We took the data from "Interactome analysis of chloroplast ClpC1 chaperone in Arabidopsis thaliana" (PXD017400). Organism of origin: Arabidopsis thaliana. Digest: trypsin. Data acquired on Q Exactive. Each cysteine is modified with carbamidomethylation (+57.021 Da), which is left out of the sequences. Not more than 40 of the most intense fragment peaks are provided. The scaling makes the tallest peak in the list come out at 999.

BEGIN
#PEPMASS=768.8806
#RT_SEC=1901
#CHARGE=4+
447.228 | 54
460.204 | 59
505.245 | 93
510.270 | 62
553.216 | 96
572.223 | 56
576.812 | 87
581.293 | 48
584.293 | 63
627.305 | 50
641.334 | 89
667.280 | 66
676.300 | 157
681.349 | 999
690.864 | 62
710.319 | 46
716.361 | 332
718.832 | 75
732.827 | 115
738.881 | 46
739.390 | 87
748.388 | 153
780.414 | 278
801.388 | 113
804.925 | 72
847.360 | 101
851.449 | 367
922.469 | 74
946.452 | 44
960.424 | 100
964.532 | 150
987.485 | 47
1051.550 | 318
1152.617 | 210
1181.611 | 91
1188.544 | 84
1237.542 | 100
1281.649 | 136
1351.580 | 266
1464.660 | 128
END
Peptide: FGSNVSGEKDSENIIDVETSLAVPHGGGTR (near certain, 99%)
Modified residues: none
Calculated mass: 3071.4796 Da
Matched intensity: 72%
Matched peaks:
  447.228 y5
  460.204 int. EKDS
  505.245 b5
  576.812 y12(2+)
  584.293 y6
  641.334 y13(2+)
  667.280 b13-H2O(2+)
  676.300 b13(2+)
  681.349 y7
  690.864 y14(2+)
  732.827 b14(2+)
  748.388 y15(2+)
  780.414 y8
  804.925 y16(2+)
  851.449 y9
  964.532 y10
  1051.550 y11
  1152.617 y12
  1237.542 b12
  1281.649 y13
  1351.580 b13
  1464.660 b14